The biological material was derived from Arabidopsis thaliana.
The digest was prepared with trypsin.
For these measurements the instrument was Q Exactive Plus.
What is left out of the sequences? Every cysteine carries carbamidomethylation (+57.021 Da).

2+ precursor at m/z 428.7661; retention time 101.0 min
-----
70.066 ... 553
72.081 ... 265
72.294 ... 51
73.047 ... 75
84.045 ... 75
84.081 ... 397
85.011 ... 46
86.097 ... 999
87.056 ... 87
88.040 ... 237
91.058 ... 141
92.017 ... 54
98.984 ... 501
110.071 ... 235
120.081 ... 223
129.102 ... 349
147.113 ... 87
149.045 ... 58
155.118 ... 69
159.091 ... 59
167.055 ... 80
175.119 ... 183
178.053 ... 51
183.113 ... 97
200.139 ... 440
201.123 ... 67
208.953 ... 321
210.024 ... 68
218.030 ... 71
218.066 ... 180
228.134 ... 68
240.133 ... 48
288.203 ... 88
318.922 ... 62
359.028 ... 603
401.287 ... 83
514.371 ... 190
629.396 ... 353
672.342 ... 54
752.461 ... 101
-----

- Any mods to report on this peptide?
  Negative.

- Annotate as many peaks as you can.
  y1 +R at 175.12, y2 +I at 288.20, y3 +L at 401.29, y4 +L at 514.37, y5 +D at 629.40, b2 +NL at 228.13, a1 at 87.06, a2 at 200.14, immonium L/I at 86.10, immonium D at 88.04

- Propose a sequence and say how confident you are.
  NLDLLIR
Match probability: 0.98

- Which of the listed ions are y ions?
  y1, y2, y3, y4 and y5.

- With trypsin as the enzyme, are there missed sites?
  There are none.